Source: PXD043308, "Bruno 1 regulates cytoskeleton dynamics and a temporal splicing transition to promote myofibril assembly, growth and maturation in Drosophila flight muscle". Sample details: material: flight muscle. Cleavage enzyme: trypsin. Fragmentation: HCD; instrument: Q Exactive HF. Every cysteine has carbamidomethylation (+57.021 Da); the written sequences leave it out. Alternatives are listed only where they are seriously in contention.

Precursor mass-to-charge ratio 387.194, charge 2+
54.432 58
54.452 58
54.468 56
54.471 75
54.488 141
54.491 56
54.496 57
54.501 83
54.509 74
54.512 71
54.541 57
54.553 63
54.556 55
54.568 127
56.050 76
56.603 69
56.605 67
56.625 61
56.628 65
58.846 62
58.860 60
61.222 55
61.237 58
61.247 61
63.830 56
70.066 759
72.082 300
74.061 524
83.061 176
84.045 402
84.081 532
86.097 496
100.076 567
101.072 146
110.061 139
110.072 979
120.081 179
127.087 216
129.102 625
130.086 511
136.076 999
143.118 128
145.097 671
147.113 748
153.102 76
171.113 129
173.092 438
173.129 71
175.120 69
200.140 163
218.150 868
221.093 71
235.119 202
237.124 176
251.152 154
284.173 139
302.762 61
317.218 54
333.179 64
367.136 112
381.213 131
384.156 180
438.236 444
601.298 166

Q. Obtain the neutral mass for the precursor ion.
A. A neutral mass of 772.373 Da follows from (m/z − 1.00728) × 2.

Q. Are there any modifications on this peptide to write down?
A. No, none to report.

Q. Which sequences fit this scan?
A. ATYGYAK
Confidence: 99%
Competing matches: none close

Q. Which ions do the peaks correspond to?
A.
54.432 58 ?
54.452 58 ?
54.468 56 ?
54.471 75 ?
54.488 141 ?
54.491 56 ?
54.496 57 ?
54.501 83 ?
54.509 74 ?
54.512 71 ?
54.541 57 ?
54.553 63 ?
54.556 55 ?
54.568 127 ?
56.050 76 ?
56.603 69 ?
56.605 67 ?
56.625 61 ?
56.628 65 ?
58.846 62 ?
58.860 60 ?
61.222 55 ?
61.237 58 ?
61.247 61 ?
63.830 56 ?
70.066 759 ?
72.082 300 ?
74.061 524 Imm-T
83.061 176 ?
84.045 402 ?
84.081 532 Imm-K-NH3
86.097 496 ?
100.076 567 ?
101.072 146 ?
110.061 139 ?
110.072 979 ?
120.081 179 ?
127.087 216 ?
129.102 625 y1-H2O
130.086 511 y1-NH3
136.076 999 Imm-Y
143.118 128 ?
145.097 671 a2
147.113 748 y1
153.102 76 ?
171.113 129 ?
173.092 438 b2
173.129 71 ?
175.120 69 ?
200.140 163 y2-H2O
218.150 868 y2
221.093 71 ?
235.119 202 ?
237.124 176 ?
251.152 154 ?
284.173 139 ?
302.762 61 ?
317.218 54 ?
333.179 64 ?
367.136 112 ?
381.213 131 y3
384.156 180 internal YGY
438.236 444 y4
601.298 166 y5

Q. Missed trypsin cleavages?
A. It has none.

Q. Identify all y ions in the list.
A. y1, y2, y3, y4 and y5.

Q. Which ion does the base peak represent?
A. The ion Imm-Y gives the peak at m/z 136.076; it corresponds to the immonium ion of tyrosine.